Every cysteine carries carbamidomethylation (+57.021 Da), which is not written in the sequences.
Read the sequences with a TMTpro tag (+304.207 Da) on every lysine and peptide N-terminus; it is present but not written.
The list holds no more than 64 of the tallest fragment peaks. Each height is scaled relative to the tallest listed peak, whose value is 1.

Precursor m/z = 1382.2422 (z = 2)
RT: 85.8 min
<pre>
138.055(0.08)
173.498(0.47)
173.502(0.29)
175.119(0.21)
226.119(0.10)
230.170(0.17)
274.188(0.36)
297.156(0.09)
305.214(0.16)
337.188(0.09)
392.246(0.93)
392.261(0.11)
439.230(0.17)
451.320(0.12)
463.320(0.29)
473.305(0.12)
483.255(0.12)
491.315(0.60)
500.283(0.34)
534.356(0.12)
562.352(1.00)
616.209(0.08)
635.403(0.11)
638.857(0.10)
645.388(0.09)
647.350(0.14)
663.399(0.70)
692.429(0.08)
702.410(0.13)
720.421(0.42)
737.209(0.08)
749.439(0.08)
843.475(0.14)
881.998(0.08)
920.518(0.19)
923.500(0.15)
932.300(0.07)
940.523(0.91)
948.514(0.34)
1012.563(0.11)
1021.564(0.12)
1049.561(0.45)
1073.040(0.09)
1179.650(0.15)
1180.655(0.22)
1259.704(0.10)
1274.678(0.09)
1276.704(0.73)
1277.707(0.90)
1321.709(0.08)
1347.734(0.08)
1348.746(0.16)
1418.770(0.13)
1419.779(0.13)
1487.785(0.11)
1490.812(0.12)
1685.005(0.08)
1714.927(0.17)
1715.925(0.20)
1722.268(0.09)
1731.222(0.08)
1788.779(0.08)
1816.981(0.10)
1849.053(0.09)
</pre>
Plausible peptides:
- SVATGPMTPQAAAPPAAPPVFPEVR (0.99)
PTMs: only the fixed ones
Theoretical neutral mass: 2762.4750 Da
Precursor mass error: -1.9 ppm
Bonds covered: 18 of 24
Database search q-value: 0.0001
From protein: G protein-regulated inducer of neurite outgrowth 1 (Gprin1, A0A8I6AJM0)
Protein's organism: Rattus norvegicus
Residues whose order the peaks leave open: P6-M7, P9-Q10, P15-A17, P19-V20, P22-E23
Fragment assignments:
* 175.119 = y1
* 274.188 = y2
* 500.283 = y4
* 647.350 = y5
* 843.475 = y7
* 940.523 = y8
* 1179.650 = y11
* 1276.704 = y12
* 638.857 = y12++
* 1347.734 = y13
* 1418.770 = y14
* 1714.927 = y17
* 392.246 = b1
* 491.315 = b2
* 562.352 = b3
* 663.399 = b4
* 720.421 = b5
* 948.514 = b7
* 1049.561 = b8
* 1274.678 = b10
* 1487.785 = b13
* 483.255 = y4-NH3
* 923.500 = y8-NH3
* 473.305 = b2-H2O
* 645.388 = b4-H2O
* 702.410 = b5-H2O
* 463.320 = a2
* 534.356 = a3
* 635.403 = a4
* 692.429 = a5
* 920.518 = a7
* 1021.564 = a8
* 226.119 = PQ internal
* 297.156 = PQA internal
* 337.188 = AAPP internal
* 439.230 = PQAAA internal
* 305.214 = intact tag
* 1277.707 = y12 13C
* 1419.779 = y14 13C
* 1715.925 = y17 13C

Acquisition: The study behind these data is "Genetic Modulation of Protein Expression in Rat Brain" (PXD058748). The sample was sourced from Rattus norvegicus. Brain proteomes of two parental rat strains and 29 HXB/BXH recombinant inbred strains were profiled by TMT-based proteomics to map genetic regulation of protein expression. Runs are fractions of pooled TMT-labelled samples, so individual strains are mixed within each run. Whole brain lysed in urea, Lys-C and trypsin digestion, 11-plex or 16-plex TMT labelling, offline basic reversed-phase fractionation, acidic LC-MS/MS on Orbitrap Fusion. Sample conditions: material: whole brain. For digestion, trypsin was used. Instrument: Orbitrap Fusion, HCD.